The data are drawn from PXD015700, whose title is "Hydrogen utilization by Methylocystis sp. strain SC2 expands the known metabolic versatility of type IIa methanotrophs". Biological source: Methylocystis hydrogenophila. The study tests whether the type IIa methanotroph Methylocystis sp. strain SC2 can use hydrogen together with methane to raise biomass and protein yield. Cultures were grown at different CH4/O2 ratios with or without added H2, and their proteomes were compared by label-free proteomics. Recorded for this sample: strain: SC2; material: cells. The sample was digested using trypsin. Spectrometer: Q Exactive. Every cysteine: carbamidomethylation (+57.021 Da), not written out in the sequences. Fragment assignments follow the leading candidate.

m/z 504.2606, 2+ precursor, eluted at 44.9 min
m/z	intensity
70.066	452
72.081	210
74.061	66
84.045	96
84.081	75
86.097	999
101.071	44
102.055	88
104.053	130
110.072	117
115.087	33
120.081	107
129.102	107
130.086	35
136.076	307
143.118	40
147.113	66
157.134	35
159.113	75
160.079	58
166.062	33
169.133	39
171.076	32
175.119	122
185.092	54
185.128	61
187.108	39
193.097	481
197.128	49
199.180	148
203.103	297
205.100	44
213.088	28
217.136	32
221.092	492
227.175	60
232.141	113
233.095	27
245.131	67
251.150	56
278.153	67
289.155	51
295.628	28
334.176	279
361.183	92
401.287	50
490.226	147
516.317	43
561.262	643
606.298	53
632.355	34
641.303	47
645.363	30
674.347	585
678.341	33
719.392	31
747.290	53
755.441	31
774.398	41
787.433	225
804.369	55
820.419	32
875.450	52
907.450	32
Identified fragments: 84.05 [imm(E-H2O)], 86.10 [imm(L/I)], 102.06 [imm(E)], 136.08 [imm(Y)], 157.13 [int(LA-CO)], 175.12 [y(1)+], 185.13 [int(LA)], 193.10 [a(2)+], 199.18 [int(LL-CO)], 221.09 [b(2)+], 227.18 [int(LL)], 232.14 [y(2)+], 334.18 [b(3)+], 361.18 [y(3)+], 490.23 [y(4)+], 561.26 [y(5)+], 674.35 [y(6)+], 787.43 [y(7)+]
Assignment: GYLLAQ[Deamidated]EGR, firm
PTMs: deamidation on Q6
Calculated monoisotopic mass: 1006.5084 Da
Source protein: CHAD domain-containing protein (F7D13_10525, A0ABX6EI28)
Position in protein: 197-205
Measured neutral mass: 1006.507 Da
Residues the ladder does not order: G1-Y2